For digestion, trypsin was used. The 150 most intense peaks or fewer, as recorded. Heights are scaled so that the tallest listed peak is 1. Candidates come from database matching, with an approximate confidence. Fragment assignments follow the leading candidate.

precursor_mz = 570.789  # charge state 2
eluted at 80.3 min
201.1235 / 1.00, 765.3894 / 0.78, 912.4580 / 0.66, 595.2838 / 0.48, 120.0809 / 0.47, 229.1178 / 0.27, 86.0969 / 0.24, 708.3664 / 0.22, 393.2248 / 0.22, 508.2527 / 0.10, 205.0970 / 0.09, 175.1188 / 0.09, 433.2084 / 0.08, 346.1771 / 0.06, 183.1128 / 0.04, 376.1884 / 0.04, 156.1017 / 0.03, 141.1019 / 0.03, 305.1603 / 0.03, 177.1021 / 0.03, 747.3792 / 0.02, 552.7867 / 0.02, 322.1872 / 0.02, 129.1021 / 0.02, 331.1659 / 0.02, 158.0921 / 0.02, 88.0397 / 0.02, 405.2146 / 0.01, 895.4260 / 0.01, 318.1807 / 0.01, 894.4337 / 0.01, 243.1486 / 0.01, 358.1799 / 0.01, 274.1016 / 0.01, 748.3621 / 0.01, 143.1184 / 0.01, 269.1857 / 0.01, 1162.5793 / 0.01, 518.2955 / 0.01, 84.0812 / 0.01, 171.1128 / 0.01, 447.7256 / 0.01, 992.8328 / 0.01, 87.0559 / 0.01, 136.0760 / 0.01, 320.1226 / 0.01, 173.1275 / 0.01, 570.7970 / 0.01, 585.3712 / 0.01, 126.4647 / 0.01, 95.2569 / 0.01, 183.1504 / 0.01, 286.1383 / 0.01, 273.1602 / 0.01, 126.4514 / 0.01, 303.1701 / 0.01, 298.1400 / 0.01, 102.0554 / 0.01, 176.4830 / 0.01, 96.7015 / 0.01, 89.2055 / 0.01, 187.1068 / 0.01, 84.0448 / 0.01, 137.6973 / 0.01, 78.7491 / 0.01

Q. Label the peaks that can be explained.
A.
175.1188,y1 +R
322.1872,y2 +F
393.2248,y3 +A
508.2527,y4 +D
595.2838,y5 +S
708.3664,y6 +L
765.3894,y7 +G
912.4580,y8 +F
229.1178,b2 +DI
376.1884,b3 +F
433.2084,b4 +G
158.0921,y1-NH3
305.1603,y2-NH3
346.1771,y6-NH3++
747.3792,y7-H2O
895.4260,y8-NH3
447.7256,y8-H2O++
358.1799,b3-H2O
88.0397,a1
201.1235,a2
405.2146,a4
143.1184,internal-GL-CO
171.1128,internal-GL
177.1021,internal-FG-CO
205.0970,internal-FG
274.1016,internal-SDA
318.1807,internal-IFG
86.0969,imm L/I
120.0809,imm F

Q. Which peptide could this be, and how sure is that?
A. DIFGLSDAFR (0.99)

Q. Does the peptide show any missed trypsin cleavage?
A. None.

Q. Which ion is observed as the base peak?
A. The ion a2 accounts for m/z 201.1235: the first 2 residues (DI), charge 1+, minus CO.

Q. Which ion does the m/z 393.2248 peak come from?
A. The annotation at m/z 393.2248 is y3, which stands for the last 3 residues (AFR), charge 1+.

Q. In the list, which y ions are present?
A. y1, y2, y3, y4, y5, y6, y7 and y8.